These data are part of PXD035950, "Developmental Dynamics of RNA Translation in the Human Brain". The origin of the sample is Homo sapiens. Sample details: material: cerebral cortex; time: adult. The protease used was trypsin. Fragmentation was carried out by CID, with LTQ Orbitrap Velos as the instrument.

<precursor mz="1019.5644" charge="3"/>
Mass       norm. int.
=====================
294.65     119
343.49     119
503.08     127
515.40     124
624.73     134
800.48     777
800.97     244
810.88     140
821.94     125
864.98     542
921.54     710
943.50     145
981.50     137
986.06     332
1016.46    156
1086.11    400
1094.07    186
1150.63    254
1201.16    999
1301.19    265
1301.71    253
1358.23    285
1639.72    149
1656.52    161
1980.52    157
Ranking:
1) EVLNSITELSEIEPNVFLRPFLEVIR 90%
Matched intensity: 65%; Cleavages seen: 9 of 25; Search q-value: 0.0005; From protein: Golgi-specific brefeldin A-resistance guanine nucleotide exchange factor 1 (GBF1, Q92538); Residues: 48-73; Species: Homo sapiens; Observed mass: 3055.671 Da
Fragment ions: 800.48: y13^2; 864.98: y14^2; 921.54: y15^2; 986.06: y16^2; 1086.11: y18^2; 1150.63: y19^2; 1201.16: y20^2; 1301.19: y22^2; 1358.23: y23^2